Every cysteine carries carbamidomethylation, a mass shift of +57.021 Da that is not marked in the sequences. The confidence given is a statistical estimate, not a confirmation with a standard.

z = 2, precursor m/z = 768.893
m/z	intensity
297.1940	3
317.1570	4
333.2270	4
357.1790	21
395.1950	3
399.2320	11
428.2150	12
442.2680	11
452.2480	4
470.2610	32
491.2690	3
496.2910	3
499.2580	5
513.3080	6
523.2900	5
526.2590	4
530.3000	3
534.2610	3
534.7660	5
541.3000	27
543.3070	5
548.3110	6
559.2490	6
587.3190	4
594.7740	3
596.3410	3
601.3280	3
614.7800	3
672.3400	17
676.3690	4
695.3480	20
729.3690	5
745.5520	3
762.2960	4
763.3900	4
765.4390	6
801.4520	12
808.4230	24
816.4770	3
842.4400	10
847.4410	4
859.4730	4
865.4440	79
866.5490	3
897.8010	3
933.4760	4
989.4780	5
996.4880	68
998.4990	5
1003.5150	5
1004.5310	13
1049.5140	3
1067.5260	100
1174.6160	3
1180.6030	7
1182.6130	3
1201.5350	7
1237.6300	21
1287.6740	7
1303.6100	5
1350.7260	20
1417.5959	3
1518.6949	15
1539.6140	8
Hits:
1. ADIGIAMGIM[Oxidation]GSAVSK	firm
Modifications: oxidation on M10 | Molecular formula: C64H113N17O22S2 | Calculated mass: 1535.7688 Da | Explained intensity: 72% | Cleavages seen: 9 of 15 | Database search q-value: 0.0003
Fragment assignments: 548.3110: y6, 695.3480: y7, 808.4230: y8, 865.4440: y9, 996.4880: y10, 1067.5260: y11, 534.2610: y11²⁺, 1180.6030: y12, 1237.6300: y13, 1350.7260: y14, 357.1790: b4, 470.2610: b5, 541.3000: b6, 672.3400: b7, 729.3690: b8, 842.4400: b9, 989.4780: b10, 530.3000: y6-H2O, 801.4520: y9-CH4SO, 847.4410: y9-H2O, 1049.5140: y11-H2O, 452.2480: b5-H2O, 523.2900: b6-H2O, 442.2680: a5, 513.3080: a6

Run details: The sample derives from Phytophthora nicotianae. Experimental condition: material: zoospore cell body membrane fraction; time: zoospore stage; medium: V8 liquid medium, then 2% water agar for 7 days, zoospores released in water; extract: membrane-enriched (Mem-PER), SDS-PAGE gel band in-gel tryptic digest. Digestion protease: trypsin. Data acquired on timsTOF Pro.